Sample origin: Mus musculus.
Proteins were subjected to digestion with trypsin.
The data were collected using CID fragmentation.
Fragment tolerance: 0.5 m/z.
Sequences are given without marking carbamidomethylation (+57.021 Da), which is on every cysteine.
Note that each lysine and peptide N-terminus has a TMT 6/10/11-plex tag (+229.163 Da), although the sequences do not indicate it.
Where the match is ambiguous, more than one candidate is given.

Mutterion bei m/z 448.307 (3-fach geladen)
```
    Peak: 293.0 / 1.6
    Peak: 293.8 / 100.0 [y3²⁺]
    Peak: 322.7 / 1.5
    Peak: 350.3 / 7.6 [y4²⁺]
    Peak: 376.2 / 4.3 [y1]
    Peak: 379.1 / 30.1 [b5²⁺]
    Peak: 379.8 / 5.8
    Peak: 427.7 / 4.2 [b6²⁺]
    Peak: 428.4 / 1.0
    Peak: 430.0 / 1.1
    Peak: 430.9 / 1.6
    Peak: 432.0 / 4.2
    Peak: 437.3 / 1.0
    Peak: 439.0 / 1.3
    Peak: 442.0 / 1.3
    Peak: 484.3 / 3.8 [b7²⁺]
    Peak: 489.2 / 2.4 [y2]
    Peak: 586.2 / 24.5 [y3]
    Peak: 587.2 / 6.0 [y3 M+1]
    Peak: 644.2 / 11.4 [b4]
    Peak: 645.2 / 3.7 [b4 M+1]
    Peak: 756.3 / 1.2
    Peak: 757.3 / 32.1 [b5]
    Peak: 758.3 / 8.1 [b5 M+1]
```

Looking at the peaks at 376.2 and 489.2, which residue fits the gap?
Between the peaks lies a gap of 113.0, matching leucine or isoleucine (L/I), for which the residue mass is 113.1.

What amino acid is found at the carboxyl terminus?
Lysine (K)

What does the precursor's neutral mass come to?
1341.899 Da. Working: subtract the proton mass 1.00728 from the m/z, then multiply by 3.

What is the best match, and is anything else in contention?
STLLLPIK
Estimated probability: 0.99

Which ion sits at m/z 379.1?
m/z 379.1 is labelled b5²⁺, which refers to the first 5 residues (STLLL), charge 2+.

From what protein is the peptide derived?
Transmembrane protein 130 (Tmem130, Q6NXM3), residues 120 to 127.